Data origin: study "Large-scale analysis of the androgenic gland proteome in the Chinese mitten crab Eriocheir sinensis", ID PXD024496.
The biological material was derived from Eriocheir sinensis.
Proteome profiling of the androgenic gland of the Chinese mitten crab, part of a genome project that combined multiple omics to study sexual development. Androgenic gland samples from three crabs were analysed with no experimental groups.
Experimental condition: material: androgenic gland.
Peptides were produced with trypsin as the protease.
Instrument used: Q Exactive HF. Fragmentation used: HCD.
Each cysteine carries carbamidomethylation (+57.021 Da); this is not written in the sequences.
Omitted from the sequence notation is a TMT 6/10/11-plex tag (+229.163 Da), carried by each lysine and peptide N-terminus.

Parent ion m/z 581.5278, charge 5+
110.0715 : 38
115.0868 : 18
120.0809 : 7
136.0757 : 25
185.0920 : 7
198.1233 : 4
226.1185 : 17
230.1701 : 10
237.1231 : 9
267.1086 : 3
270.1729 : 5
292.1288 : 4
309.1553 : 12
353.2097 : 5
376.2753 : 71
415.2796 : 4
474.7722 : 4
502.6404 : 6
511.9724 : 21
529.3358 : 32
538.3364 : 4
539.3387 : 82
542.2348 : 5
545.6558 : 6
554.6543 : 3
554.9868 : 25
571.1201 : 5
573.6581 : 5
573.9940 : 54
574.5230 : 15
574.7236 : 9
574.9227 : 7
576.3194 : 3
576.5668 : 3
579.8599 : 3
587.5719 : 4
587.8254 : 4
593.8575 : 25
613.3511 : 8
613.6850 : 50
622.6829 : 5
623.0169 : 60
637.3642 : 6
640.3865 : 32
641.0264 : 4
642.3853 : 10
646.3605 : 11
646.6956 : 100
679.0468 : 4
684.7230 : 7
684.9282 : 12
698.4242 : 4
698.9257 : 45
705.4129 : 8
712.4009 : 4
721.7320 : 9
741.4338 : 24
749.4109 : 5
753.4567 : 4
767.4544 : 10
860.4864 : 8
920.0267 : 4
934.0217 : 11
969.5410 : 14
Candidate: ELKLDEPLHEGFAPQTTYK
Estimated confidence: confident
Mods: only the fixed ones
Bonds covered: 15 of 18
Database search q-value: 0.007
Protein: Cryptocyanin (A0A0A6ZD98)
Cleavage: one end was not made by the enzyme
Residues whose order the peaks leave open: E1-K3, L4-D5
Peaks accounted for: y1 (376.2753) | y2 (539.3387) | y2^2 (270.1729) | y3 (640.3865) | y4 (741.4338) | b3^2 (415.2796) | b5^2 (529.3358) | b6^2 (593.8575) | b7^2 (642.3853) | b8^2 (698.9257) | b9^2 (767.4544) | b9^3 (511.9724) | b10^3 (554.9868) | b11^2 (860.4864) | b11^3 (573.9940) | b12^2 (934.0217) | b12^3 (623.0169) | b13^2 (969.5410) | b13^3 (646.6956) | b14^3 (679.0468) | b15^3 (721.7320) | y6-H2O^2 (474.7722) | PQ-CO internal (198.1233) | PQ internal (226.1185) | HE internal (267.1086) | immonium H (110.0715) | immonium F (120.0809) | immonium Y (136.0757) | whole tag (230.1701)